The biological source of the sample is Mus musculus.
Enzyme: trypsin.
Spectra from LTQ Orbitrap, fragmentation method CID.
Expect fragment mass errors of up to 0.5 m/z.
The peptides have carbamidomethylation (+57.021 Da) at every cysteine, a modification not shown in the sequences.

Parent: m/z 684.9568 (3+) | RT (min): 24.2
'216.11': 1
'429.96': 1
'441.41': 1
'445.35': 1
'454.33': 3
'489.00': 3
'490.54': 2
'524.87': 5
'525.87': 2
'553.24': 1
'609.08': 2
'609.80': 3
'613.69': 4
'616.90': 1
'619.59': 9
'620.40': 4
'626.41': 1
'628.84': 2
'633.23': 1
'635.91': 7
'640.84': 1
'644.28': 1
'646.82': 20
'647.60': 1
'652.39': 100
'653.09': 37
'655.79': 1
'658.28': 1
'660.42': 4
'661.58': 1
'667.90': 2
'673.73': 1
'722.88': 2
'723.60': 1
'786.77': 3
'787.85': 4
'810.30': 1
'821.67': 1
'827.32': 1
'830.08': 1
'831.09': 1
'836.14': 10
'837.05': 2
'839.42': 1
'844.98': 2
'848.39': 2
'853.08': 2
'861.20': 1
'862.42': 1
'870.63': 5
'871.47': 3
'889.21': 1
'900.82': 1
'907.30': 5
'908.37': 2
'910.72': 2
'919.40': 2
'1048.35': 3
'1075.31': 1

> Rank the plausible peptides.
* SKS(+79.97)PEKELS(+79.97)PSNSSSSNK (98%)

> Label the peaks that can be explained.
* 454.33 = y9(2+)
* 609.80 = y12-H3PO4(2+)
* 652.39 = prec-H3PO4(3+)
* 786.77 = y15-H3PO4(2+)
* 836.14 = y15(2+)
* 907.30 = y9
* 908.37 = y9 13C
* 1048.35 = b9-H3PO4

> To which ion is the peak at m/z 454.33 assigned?
The peak at m/z 454.33 is y9(2+): the last 9 residues (PSNSSSSNK), charge 2+.

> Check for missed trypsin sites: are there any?
2 missed, following K2 and K6.